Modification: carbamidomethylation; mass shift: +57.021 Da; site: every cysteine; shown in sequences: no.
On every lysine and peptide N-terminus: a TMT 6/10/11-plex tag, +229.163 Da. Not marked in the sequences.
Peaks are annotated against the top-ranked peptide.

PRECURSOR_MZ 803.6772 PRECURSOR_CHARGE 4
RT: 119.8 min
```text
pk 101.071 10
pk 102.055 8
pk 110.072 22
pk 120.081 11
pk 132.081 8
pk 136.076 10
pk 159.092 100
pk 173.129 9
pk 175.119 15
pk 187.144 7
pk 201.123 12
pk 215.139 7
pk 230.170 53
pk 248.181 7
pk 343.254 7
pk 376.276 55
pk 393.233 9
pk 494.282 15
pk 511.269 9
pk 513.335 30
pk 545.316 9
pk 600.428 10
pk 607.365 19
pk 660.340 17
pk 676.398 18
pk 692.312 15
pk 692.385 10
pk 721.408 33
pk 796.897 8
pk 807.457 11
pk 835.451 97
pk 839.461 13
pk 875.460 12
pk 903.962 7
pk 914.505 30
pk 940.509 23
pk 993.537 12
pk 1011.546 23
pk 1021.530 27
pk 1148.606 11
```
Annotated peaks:
y1: 376.276
y2: 513.335
y3: 676.398
y4: 839.461
y5: 940.509
y6: 1011.546
y7: 1148.606
y12++: 796.897
y14++: 903.962
b1: 393.233
b2: 494.282
b3: 607.365
b4: 721.408
b5: 835.451
b6: 1021.530
y6-H2O: 993.537
a5: 807.457
int(TV-CO): 173.129
int(TL-CO): 187.144
int(TV): 201.123
int(TL): 215.139
imm. Q: 101.071
imm. H: 110.072
imm. Y: 136.076
imm. W: 159.092
intact tag: 230.170
Top hit: YTLNNWLATVTLGQAGMHATYYHK
Estimated probability: 99%
Formula: C142[13C]8H225N35[15N]2O39S
Calculated monoisotopic mass: 3210.6690 Da
Precursor mass error: +3.3 ppm
Matched intensity: 79%
Measured neutral mass: 3210.680 Da
Stretches of unproven order: L7-V10, T11-L12, G13-M17

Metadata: Source organism: Mus musculus. Recorded for this sample: material: heart; mixed conditions: sexes and strains or genotypes in one TMT set; fraction: 3. Peptides were generated by digestion with trypsin. Instrument: Q Exactive HF; fragmentation: HCD.